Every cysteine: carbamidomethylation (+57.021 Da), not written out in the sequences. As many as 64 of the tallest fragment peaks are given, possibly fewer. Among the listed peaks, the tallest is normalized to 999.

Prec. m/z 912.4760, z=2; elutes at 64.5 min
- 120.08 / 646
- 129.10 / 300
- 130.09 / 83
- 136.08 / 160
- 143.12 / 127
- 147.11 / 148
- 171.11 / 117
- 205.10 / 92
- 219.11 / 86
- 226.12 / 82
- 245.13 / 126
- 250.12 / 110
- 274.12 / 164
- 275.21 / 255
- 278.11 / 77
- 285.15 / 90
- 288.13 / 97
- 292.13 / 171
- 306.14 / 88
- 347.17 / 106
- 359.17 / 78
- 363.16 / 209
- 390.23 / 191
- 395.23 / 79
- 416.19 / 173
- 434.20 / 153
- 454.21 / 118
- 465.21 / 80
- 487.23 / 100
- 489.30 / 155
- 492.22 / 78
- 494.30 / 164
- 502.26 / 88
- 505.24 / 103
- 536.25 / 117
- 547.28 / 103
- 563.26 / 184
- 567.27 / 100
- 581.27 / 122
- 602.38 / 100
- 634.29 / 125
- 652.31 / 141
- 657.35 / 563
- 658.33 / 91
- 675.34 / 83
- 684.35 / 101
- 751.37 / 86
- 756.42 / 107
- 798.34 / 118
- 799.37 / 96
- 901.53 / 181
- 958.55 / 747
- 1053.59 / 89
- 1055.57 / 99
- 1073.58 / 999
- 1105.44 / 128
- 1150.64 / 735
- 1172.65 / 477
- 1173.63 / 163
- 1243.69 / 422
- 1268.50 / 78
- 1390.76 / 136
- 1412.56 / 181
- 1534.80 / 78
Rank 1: AAFGSFAVN[Deamidated]GPTTLVDKK
Confidence: very high
Modifications: deamidation on N9; Formula: C83H130N20O26; Theoretical neutral mass: 1822.9465 Da; Precursor error: -5.0 ppm; Cleavages seen: 13 of 17; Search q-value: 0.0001; Source protein: Nuclear pore complex protein Nup50 (Nup50, Q9JIH2); Position in protein: 110-127; Neutral mass: 1822.937 Da; Order taken from the database: A1-F3, P11-T13
Identified fragments:
1073.58,y10
958.55,y9
120.08,imm(F)
1172.65,y11
1243.69,y12
129.10,y1-H2O
275.21,y2
363.16,AFGS internal
390.23,y3
563.26,b6-H2O
901.53,y8
416.19,b5-H2O
292.13,FGS internal
274.12,FGS-H2O internal
489.30,y4
434.20,b5
147.11,y1
652.31,b7
1390.76,y13
143.12,AV-CO internal
634.29,b7-H2O
581.27,b6
171.11,AV internal
347.17,b4
602.38,y5
1055.57,y10-H2O
288.13,SFA-H2O internal
205.10,FG internal
306.14,SFA internal
219.11,AF internal
751.37,b8
130.09,y1-NH3
1534.80,y15

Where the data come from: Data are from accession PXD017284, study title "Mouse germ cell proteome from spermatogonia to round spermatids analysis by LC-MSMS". Organism of origin: Mus musculus. Experimental condition: material: male germ cells; fraction: fraction 4. The digesting enzyme was trypsin. Fragment spectra were generated by HCD and measured on Q Exactive HF.